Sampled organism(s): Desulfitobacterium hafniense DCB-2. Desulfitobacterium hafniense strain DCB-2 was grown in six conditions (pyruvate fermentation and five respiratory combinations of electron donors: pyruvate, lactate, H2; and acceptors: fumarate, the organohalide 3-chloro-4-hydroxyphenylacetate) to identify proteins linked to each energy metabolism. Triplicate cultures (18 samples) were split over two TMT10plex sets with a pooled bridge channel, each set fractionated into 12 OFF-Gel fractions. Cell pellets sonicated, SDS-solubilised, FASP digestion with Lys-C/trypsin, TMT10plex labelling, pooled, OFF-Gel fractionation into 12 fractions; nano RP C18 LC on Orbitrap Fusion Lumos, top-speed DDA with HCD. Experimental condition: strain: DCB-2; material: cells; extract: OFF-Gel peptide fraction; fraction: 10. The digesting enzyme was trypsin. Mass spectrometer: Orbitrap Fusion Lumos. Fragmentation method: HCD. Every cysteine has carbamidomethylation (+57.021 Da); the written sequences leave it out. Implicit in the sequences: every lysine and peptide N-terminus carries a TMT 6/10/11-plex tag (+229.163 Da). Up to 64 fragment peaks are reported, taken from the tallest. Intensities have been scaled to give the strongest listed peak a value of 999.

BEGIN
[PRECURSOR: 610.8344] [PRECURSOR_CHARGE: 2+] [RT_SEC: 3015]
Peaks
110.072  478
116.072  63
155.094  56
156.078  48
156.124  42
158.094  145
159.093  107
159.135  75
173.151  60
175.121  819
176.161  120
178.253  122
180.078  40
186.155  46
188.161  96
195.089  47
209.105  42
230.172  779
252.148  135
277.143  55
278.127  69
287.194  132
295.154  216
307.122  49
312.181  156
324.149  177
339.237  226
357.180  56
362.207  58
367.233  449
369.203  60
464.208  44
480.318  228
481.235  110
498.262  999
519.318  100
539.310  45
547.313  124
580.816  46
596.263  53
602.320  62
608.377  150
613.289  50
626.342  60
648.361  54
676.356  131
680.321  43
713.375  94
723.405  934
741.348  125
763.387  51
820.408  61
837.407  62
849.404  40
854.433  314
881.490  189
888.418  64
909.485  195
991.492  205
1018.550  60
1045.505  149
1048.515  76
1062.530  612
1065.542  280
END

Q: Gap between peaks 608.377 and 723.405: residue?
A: Measured gap 115.028 versus residue mass 115.027: a match to aspartate (D).

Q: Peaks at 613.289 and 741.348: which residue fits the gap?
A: A gap of 128.059 fits glutamine (Q), residue mass 128.059.

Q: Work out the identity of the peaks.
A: 498.262 is y3, 723.405 is b4, 175.121 is y1, 230.172 is tag ion, 110.072 is immonium H, 367.233 is b1, 854.433 is y6, 480.318 is b2, 339.237 is a1, 295.154 is y2-NH3, 909.485 is b5, 881.490 is a5, 324.149 is WH internal, 312.181 is y2, 608.377 is b3, 158.094 is y1-NH3, 741.348 is y5, 481.235 is y3-NH3, 159.093 is immonium W, 602.320 is precursor-NH3++, 837.407 is y6-NH3, 362.207 is b4++, 357.180 is LQD internal, 596.263 is y4-NH3, 613.289 is y4

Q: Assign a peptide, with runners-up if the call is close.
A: HLQDWHR, 99%

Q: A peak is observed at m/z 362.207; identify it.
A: The peak at m/z 362.207 is b4++: the first 4 residues (HLQD), charge 2+.

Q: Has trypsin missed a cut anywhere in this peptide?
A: No, none.

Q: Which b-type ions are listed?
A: b1, b2, b3, b4 and b5.